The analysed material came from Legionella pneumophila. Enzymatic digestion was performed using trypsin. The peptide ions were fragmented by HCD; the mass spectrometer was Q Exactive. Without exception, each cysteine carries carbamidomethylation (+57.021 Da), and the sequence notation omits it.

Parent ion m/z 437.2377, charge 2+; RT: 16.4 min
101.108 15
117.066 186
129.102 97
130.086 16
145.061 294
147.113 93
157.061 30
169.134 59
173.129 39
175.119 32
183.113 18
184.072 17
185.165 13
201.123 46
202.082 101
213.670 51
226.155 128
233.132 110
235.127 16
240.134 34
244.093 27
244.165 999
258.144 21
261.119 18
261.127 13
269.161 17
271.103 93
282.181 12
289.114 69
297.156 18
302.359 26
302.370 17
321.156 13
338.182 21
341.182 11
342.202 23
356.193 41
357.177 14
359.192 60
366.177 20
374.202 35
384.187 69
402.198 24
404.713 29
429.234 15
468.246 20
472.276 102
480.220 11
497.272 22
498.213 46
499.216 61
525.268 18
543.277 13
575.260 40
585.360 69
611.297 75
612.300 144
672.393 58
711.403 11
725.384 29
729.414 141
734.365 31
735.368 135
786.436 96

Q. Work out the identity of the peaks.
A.
* 101.11 = Imm-K
* 117.07 = a2+
* 129.10 = y1-H2O+
* 130.09 = y1-NH3+
* 145.06 = b2+
* 147.11 = y1+
* 173.13 = internal SI-CO
* 183.11 = internal SI-H2O
* 184.07 = b3-H2O+
* 201.12 = internal SI
* 202.08 = b3+
* 226.16 = y2-H2O+
* 240.13 = internal GSI-H2O
* 244.17 = y2+
* 258.14 = internal GSI
* 261.12 = a4+
* 271.10 = b4-H2O+
* 289.11 = b4+
* 341.18 = y3-H2O+
* 342.20 = internal ILD
* 359.19 = y3+
* 374.20 = a5+
* 384.19 = b5-H2O+
* 402.20 = b5+
* 429.23 = internal SILD
* 472.28 = y4+
* 497.27 = b6-H2O+
* 585.36 = y5+
* 612.30 = b7-H2O+
* 672.39 = y6+
* 711.40 = y7-H2O+
* 729.41 = y7+
* 786.44 = y8+

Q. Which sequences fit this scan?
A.
- SGGSILDPK 0.99

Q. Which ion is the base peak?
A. At m/z 244.165: y2+, corresponding to the last 2 residues (PK), charge 1+.

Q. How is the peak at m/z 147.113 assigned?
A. Identity of m/z 147.113: y1+ - the last residue (K), charge 1+.

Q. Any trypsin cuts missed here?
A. It has none.

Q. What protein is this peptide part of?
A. DUF2147 domain-containing protein (JBJ86_09420, A0A129G507), residues 101 to 109; it is shared, with other genes numbering 1.